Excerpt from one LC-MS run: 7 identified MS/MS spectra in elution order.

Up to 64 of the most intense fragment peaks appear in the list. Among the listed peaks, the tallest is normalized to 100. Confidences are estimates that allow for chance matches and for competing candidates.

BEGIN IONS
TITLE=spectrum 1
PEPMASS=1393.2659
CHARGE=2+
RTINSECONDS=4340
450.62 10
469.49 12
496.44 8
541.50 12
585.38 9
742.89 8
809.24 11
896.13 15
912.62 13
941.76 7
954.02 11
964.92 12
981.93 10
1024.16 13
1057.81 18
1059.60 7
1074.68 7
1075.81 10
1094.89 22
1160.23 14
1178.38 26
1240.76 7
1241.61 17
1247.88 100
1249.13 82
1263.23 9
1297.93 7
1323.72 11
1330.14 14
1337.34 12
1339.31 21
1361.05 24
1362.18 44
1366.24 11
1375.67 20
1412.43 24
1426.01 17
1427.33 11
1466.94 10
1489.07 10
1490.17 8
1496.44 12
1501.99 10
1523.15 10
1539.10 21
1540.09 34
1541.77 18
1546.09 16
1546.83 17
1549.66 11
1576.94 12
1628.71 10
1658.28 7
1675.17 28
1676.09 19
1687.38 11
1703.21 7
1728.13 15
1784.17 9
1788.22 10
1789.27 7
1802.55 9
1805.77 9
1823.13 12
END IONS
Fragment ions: y11 1247.88 | y12 +L 1361.05 | y13 +K 1489.07 | y14 +G 1546.09 | y15 +E 1675.17 | y16 +L 1788.22 | b12 1240.76 | b13 +G 1297.93 | b14 +K 1426.01 | b15 +L 1539.10 | b5-NH3 469.49 | b11-NH3 1094.89 | y13 iso1 1490.17 | y15 iso1 1676.09 | y16 iso1 1789.27
Peptide: VVSISLGNLDLEGKLPADISFLSELR, very likely
Mods: none | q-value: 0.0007 | Neutral mass: 2784.517 Da

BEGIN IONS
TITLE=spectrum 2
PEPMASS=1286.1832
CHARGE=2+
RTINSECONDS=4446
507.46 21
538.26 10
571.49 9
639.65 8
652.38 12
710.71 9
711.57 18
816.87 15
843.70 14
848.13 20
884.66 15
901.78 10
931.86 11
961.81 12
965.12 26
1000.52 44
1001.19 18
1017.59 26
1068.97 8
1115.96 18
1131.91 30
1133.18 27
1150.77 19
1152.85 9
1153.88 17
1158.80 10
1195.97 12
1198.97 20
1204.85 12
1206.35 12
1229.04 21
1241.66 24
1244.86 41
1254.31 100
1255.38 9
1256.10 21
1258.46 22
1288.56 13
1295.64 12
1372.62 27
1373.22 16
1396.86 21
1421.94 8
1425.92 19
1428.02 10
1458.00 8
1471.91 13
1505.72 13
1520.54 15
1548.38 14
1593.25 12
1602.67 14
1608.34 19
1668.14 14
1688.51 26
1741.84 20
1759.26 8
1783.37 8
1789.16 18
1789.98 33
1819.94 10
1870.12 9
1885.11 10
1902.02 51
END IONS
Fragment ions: y9 1017.59 | y11 +LN 1244.86 | y13 +GA 1372.62 | y17 1789.16 | y18 +L 1902.02 | b9 884.66 | y9-NH3 1000.52 | y18-NH3 1885.11 | b7-H2O 652.38
Peptide: VGELTGLLTSDLGALNSIVNDNISR, very likely
Mods: none | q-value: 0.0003 | Neutral mass: 2570.352 Da

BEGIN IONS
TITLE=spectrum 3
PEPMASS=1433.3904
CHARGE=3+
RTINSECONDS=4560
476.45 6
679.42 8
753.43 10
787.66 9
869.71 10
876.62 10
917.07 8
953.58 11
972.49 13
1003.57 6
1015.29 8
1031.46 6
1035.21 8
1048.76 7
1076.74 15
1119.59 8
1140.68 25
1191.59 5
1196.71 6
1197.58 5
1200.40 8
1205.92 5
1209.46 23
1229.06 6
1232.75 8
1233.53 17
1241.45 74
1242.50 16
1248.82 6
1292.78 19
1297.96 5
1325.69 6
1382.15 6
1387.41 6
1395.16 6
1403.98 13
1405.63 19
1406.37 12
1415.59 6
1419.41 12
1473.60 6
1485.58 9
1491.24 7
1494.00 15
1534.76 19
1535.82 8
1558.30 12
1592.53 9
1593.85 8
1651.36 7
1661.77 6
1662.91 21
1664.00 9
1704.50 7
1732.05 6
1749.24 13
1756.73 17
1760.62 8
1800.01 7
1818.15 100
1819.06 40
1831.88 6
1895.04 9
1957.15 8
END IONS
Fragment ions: y4 476.45 | y7 +PTI 787.66 | y9 +AN 972.49 | y10 +F 1119.59 | y13 +LNF 1494.00 | y16 +PQV 1818.15 | y29²⁺ 1661.77 | y34²⁺ 1957.15 | b7 876.62 | b9 +TV 1076.74 | b11 +TD 1292.78 | b12 +I 1405.63 | b13 +E 1534.76 | b14 +K 1662.91 | b21²⁺ 1241.45 | b30²⁺ 1756.73 | y11-H2O 1248.82 | y16-H2O 1800.01 | a9 1048.76 | b13 iso1 1535.82 | y16 iso1 1819.06
Peptide: RNDTM(+15.99)ELTVTDIEKLEQVFSDPQVLNFFANPTITVEK, very likely
Mods: oxidation on M5 | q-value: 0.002 | Protein match: ATP synthase subunit delta, chloroplastic (ATPD, Q9SSS9) | Neutral mass: 4297.149 Da

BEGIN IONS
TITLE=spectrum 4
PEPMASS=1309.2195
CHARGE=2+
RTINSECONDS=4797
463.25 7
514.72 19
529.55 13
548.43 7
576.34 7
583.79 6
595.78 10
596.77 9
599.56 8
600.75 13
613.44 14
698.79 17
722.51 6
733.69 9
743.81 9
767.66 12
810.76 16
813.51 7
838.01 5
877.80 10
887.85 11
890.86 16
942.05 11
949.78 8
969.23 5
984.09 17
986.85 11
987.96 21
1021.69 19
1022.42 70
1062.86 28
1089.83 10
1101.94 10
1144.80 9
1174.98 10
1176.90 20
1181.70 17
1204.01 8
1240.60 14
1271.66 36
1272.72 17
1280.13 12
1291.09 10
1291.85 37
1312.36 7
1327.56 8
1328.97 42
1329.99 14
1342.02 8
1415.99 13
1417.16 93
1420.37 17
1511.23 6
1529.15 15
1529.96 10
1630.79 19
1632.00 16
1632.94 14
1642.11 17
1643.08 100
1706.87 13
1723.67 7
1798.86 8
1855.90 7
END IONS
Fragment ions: y5 529.55 | y6 +A 600.75 | y10 986.85 | y11 +D 1101.94 | y14 +GGL 1328.97 | y15 +S 1415.99 | y16 +L 1529.15 | y17 +L 1642.11 | y21²⁺ 1021.69 | b5 576.34 | b10 1089.83 | y16-H2O 1511.23 | y19-H2O²⁺ 890.86 | a5 548.43 | y13 or b12-H2O 1271.66 | y14 iso1 1329.99 | y16 iso1 1529.96
Peptide: LM(+15.99)TDVPFGVLLSGGLDSSLVAAVALR, very likely
Mods: oxidation on M2 | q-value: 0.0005 | Neutral mass: 2616.424 Da

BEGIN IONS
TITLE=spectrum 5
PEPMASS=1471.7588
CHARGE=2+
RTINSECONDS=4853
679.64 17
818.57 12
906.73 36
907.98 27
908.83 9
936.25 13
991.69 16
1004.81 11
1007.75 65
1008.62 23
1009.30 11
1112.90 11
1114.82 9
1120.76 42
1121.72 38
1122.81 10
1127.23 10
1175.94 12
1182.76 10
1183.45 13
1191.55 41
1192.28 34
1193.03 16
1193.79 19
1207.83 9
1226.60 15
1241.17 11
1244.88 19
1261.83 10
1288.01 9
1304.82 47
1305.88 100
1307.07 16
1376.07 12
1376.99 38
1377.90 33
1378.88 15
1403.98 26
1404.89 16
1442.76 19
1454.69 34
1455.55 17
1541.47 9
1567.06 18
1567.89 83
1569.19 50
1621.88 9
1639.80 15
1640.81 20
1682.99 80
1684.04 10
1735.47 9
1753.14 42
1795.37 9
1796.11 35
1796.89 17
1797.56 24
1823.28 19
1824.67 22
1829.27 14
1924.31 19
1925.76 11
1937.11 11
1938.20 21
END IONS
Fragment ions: y8 1007.75 | y9 +L 1120.76 | y11 +LA 1304.82 | y12 +V 1403.98 | y13 +Y 1567.06 | y15 +LD 1795.37 | b11 1261.83 | b12 +D 1376.99 | b16 1823.28 | b11-NH3 1244.88 | b14-NH3 1621.88 | y7 or b8 906.73 | y20²⁺ or y10 1191.55 | y8 iso1 1008.62 | b12 iso1 1377.90 | y12 iso1 1404.89
Peptide: YGLLDESQNKLDYVLALTVENFLER, very likely
Mods: none | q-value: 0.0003 | Neutral mass: 2941.503 Da

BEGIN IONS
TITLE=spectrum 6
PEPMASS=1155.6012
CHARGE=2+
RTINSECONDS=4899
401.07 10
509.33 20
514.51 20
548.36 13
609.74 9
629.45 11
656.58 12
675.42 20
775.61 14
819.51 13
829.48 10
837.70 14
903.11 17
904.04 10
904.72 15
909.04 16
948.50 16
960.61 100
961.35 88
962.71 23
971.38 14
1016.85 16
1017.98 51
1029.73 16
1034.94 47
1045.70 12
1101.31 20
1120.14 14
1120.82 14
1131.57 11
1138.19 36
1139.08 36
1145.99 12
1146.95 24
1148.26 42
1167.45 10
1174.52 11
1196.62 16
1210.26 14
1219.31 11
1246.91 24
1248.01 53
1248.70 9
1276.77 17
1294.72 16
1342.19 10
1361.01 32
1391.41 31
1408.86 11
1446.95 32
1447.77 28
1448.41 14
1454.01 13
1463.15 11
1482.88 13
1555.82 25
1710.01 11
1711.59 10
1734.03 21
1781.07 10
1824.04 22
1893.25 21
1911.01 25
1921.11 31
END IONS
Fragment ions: y4 514.51 | y6 +NF 775.61 | y8 +LQ 1016.85 | y10 +TE 1246.91 | y12 +SL 1446.95 | y16²⁺ 960.61 | b11 1294.72 | b11-H2O 1276.77 | parent-H2O²⁺ 1146.95 | y12 iso1 1447.77
Peptide: GWFPNDFSLTELQNFLLIR, near certain
Mods: none | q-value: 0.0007 | Neutral mass: 2309.188 Da

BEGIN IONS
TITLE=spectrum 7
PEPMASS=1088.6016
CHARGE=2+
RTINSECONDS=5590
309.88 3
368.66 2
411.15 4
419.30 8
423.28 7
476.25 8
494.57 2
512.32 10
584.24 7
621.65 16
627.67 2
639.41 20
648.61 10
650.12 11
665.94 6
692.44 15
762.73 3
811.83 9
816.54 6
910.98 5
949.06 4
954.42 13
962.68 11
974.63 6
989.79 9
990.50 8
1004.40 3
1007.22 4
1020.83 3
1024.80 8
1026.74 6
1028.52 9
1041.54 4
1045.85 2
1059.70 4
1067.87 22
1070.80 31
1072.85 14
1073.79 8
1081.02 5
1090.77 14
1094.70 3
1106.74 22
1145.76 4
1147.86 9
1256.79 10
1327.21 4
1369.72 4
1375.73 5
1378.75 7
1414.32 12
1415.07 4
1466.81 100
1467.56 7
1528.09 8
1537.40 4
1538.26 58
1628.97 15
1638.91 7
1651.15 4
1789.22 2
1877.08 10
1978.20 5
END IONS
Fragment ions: y6 762.73 | y8 +EA 962.68 | y10 +FF 1256.79 | y11 +L 1369.72 | y12 +P 1466.81 | y13 +A 1538.26 | y14 +I 1651.15 | y16 +PE 1877.08 | y17 +T 1978.20 | y17²⁺ 989.79 | b6 639.41 | b10 1067.87 | b14 1528.09 | y7-NH3 816.54 | b6-H2O 621.65 | b7-H2O 692.44 | b15-H2O 1638.91 | a15 1628.97
Peptide: TPTPEIAPLFFEALELLFK, near certain
Mods: none | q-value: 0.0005 | Neutral mass: 2175.189 Da

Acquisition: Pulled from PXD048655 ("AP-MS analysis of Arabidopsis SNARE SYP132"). This sample is of Arabidopsis thaliana origin. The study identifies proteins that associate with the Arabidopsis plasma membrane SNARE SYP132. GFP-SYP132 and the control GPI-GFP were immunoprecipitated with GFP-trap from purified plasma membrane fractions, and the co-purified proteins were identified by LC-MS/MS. Plasma membrane fractions; GFP-trap co-immunoprecipitation; FASP tryptic digestion; nanoLC on a 50 cm C18 PepMap column with a 135 min gradient; Orbitrap Elite positive mode, top-3 CID/HCD data-dependent MS2. Conditions of this sample: material: plasma membrane fraction, GFP-trap co-immunoprecipitate. Proteins were digested with trypsin. Fragmentation by CID; spectra measured on LTQ Orbitrap Elite. MS2 resolution: low (0.5 m/z tolerance).